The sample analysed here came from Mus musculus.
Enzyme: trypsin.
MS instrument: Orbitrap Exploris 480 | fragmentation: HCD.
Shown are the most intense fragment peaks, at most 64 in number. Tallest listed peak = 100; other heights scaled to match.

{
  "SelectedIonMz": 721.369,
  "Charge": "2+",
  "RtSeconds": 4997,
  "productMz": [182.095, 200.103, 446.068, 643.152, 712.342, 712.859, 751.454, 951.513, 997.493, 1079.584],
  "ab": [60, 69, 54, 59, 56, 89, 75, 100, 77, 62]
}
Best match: QAYQEAFEISKK
Confidence in the match: strong
PTMs: none; Elemental formula: C65H100N16O21; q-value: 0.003; Measured neutral mass: 1440.723 Da; Cleavage: one end was not made by the enzyme
Ion assignments:
m/z 951.513: y8
m/z 712.859: precursor-NH3++
m/z 200.103: b2
m/z 1079.584: y9
m/z 182.095: b2-H2O